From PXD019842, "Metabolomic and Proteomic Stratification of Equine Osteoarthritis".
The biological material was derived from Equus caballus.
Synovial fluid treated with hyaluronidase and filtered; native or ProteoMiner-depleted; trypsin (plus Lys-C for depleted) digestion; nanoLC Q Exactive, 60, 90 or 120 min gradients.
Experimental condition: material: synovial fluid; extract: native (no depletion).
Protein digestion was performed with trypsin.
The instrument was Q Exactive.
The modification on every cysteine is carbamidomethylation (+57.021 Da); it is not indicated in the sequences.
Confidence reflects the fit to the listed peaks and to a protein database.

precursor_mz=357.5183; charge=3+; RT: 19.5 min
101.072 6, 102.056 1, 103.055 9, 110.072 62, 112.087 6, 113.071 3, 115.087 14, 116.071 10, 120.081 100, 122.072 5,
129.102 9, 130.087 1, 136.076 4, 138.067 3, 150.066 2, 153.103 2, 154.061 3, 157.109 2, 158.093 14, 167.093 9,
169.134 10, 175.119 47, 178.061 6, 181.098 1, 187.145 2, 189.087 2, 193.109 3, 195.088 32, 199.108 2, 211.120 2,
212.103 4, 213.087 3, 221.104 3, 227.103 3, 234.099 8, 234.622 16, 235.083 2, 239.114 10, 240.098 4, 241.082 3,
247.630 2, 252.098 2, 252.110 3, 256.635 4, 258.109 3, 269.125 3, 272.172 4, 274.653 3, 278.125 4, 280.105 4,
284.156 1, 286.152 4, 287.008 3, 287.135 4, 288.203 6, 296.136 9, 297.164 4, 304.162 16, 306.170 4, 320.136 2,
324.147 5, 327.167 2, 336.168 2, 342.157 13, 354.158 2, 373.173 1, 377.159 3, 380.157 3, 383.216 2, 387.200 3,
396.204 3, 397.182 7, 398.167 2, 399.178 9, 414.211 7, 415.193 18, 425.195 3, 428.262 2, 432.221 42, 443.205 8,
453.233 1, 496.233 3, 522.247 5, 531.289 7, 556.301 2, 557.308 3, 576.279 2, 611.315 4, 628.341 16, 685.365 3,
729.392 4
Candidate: FGHTPVQER (prob. 0.99)
Mods: none
Molecular formula: C47H71N15O14
Calculated monoisotopic mass: 1069.5305 Da
Matched intensity: 68%
Bonds covered: 6 of 8
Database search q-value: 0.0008
Order taken from the database: F1-H3
Fragment assignments: imm. Q at 101.072, imm. E at 102.056, imm. H at 110.072, imm. R-NH3 at 112.087, imm. F at 120.081, y1-H2O at 157.109, y1-NH3 at 158.093, int. GH-CO at 167.093, y1 at 175.119, int. TP-H2O at 181.098, int. GH at 195.088, int. TP at 199.108, int. HT-CO at 211.120, int. HT-H2O at 221.104, int. HT at 239.114, int. QE-H2O at 240.098, int. QE at 258.109, int. GHT-H2O at 278.125, y2-H2O at 286.152, y2-NH3 at 287.135, int. GHT at 296.136, y2 at 304.162, b3-H2O at 324.147, int. HTP at 336.168, b3 at 342.157, y3-H2O at 414.211, y3-NH3 at 415.193, b4-H2O at 425.195, y3 at 432.221, b4 at 443.205, y8-H2O++ at 453.233, b5-H2O at 522.247, y4 at 531.289, y5-NH3 at 611.315, y5 at 628.341, y6 at 729.392